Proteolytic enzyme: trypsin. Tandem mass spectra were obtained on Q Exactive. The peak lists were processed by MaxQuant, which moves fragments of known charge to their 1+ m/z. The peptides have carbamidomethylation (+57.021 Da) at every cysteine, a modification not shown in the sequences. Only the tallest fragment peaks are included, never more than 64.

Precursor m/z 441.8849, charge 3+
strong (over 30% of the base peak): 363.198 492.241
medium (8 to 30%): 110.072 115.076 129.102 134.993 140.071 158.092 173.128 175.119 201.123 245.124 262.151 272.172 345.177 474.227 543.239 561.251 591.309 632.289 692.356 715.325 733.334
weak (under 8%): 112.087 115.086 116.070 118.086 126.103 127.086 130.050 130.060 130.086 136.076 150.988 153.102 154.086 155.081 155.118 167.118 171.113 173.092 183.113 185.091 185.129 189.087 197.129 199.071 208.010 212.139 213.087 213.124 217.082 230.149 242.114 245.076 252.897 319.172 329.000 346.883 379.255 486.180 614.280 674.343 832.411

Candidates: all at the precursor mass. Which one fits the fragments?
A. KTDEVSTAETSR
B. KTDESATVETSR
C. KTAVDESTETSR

Which one? B, KTDESATVETSR.

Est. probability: 99%
Peak identities:
- imm. R-NH3, 112.09
- y1-NH3, 158.09
- b3^2, 173.09
- int(TV-CO), 173.13
- y1, 175.12
- int(TV-H2O), 183.11
- int(TS), 189.09
- int(TD-H2O), 199.07
- int(TV), 201.12
- b2-H2O, 212.14
- b2-NH3, 213.12
- int(TD), 217.08
- b2, 230.15
- int(DE), 245.08
- y2-NH3, 245.12
- y2, 262.15
- b3, 345.18
- y3, 363.20
- y4-H2O, 474.23
- y4, 492.24
- b5-H2O, 543.24
- b5, 561.25
- y5, 591.31
- b6-H2O, 614.28
- b6, 632.29
- y6-H2O, 674.34
- y6, 692.36
- b7-H2O, 715.33
- b7, 733.33
- b8, 832.41